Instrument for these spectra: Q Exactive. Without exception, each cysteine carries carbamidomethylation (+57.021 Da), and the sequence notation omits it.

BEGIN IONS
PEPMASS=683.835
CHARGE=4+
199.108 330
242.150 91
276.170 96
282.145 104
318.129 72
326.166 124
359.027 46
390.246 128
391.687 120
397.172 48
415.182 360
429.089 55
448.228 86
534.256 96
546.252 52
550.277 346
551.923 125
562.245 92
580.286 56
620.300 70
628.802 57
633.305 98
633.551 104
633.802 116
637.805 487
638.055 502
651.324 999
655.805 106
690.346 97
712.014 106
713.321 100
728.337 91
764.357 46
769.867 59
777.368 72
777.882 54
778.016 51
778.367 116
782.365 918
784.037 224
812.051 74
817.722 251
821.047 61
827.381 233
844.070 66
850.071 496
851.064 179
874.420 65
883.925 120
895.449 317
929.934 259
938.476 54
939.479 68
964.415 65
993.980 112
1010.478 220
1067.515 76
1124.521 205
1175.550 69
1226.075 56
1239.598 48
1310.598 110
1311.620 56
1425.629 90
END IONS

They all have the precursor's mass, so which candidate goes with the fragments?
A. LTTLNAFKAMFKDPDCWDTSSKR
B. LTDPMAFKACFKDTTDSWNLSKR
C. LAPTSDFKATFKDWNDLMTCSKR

C, that is, LAPTSDFKATFKDWNDLMTCSKR. b and y ions matched in the spectrum: 1 for A, 1 for B and 20 for C.

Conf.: confident, 99%
Peak assignments:
int(PT): 199.11
int(FK): 276.17
y5++: 326.17
y3: 390.25
y6++: 391.69
y7++: 448.23
y4: 550.28
y21++++: 637.81
y21++++ 13C: 638.06
y5: 651.32
y10++: 655.81
y11++: 713.32
y6-H2O: 764.36
y12++: 777.37
y12++ 13C: 777.88
y6: 782.37
y19+++: 784.04
y20+++: 817.72
y21+++: 850.07
y7: 895.45
y8: 1010.48
y9: 1124.52
y19++: 1175.55
y20++: 1226.08
y10: 1310.60
y10 13C: 1311.62
y11: 1425.63